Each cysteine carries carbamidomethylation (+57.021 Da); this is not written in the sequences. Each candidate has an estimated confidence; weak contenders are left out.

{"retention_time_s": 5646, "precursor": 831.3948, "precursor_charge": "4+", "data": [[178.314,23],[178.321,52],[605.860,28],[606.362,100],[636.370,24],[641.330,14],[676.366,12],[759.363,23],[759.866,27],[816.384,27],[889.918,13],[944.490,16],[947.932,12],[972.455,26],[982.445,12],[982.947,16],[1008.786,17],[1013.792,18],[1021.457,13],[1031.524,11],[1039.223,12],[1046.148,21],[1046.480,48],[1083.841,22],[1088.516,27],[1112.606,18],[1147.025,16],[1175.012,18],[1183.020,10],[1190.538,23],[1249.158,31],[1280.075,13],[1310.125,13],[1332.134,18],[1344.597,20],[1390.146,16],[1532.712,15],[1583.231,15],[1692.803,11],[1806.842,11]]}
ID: GLLAYTELPHASCDFNHDPHSAIVDASQTR (confidence 0.99)
Neutral mass: 3321.550 Da
Fragment annotation: [(1046.48, "z28^3 iso1"), (759.87, "z14^2 iso1"), (816.38, "z15^2"), (972.46, "c17^2"), (636.37, "c6"), (759.36, "z14^2"), (1190.54, "c21^2"), (1083.84, "z29^3"), (1046.15, "z28^3"), (1344.60, "z24^2"), (1332.13, "c24^2"), (1112.61, "c10"), (1175.01, "z21^2"), (1013.79, "y27^3"), (944.49, "z9"), (1147.03, "c20^2"), (1583.23, "c29^2"), (1532.71, "c28^2"), (641.33, "y12^2"), (1021.46, "b18^2"), (1280.08, "z23^2"), (889.92, "z16^2"), (1692.80, "c15"), (1806.84, "c16"), (1031.52, "z10"), (1183.02, "y21^2")]

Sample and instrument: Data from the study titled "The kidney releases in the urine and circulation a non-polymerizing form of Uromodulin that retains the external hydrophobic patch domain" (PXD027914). Recorded for this sample: organism: Homo sapiens; method: Orbitrap Fusion Lumos, trypsin digest, EThcD. Digestion was done with trypsin. The fragmentation method was EThcD.